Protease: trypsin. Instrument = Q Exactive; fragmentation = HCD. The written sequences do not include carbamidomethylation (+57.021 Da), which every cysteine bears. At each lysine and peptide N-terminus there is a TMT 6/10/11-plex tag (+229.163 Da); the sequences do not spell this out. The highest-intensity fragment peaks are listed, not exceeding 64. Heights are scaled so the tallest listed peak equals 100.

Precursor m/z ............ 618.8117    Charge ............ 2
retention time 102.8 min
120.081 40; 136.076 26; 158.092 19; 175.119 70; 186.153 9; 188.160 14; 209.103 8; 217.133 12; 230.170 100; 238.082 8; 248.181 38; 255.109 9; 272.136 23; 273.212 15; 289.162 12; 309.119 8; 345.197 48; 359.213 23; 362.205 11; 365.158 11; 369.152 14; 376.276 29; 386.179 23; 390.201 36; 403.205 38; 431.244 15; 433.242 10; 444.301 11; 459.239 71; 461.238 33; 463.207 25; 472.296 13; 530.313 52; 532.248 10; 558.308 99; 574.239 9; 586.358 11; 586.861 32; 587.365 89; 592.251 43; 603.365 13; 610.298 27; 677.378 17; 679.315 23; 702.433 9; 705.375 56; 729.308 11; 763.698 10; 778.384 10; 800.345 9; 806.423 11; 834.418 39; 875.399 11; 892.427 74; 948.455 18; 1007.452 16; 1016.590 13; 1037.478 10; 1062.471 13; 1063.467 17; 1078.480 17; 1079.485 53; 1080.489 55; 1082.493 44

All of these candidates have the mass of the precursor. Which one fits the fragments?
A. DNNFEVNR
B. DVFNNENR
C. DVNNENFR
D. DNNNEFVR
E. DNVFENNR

E

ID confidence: confident
Identified fragments:
120.081	imm. F
158.092	y1-NH3
175.119	y1
230.170	cleaved tag
272.136	y2-NH3
289.162	y2
345.197	b1
386.179	y3-NH3
403.205	y3
431.244	a2
459.239	b2
530.313	a3
532.248	y4
558.308	b3
610.298	p-NH3 2+
677.378	a4
679.315	y5
705.375	b4
778.384	y6
806.423	a5
834.418	b5
875.399	y7-NH3
892.427	y7
948.455	b6